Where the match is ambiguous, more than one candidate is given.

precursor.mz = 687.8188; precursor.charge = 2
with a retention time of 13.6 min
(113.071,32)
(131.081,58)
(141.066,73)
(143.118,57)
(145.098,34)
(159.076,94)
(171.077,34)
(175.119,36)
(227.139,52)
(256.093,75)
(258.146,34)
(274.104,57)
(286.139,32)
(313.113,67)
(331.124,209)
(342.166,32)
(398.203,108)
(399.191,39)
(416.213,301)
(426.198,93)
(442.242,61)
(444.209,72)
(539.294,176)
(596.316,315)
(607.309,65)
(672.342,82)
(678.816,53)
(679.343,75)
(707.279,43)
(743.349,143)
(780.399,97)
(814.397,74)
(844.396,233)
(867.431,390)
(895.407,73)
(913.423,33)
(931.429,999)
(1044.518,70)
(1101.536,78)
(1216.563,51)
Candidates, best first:
#1 GTDGISTM[Oxidation]GPP[Oxidation]GPR, 70%
Measured neutral mass: 1373.623 Da
Fragment ions:
131.081	a2
141.066	b2-H2O
159.076	b2
171.077	int. P[Oxidation]G
175.119	y1
256.093	b3-H2O
258.146	int. GIS
274.104	b3
286.139	int. DGI
313.113	b4-H2O
331.124	b4
416.213	a5
426.198	b5-H2O
442.242	y4
444.209	b5
539.294	y5
596.316	y6
678.816	precursor-H2O 2+
743.349	y7
780.399	y8-CH4SO
844.396	y8
867.431	y9-CH4SO
913.423	y9-H2O
931.429	y9
1044.518	y10
1101.536	y11
1216.563	y12

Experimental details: Sample species: Rattus norvegicus. Experimental condition: material: decellularized polycaprolactone fiber reinforced biotube. Protein cleavage by trypsin. Fragmentation: HCD; instrument: Orbitrap Fusion.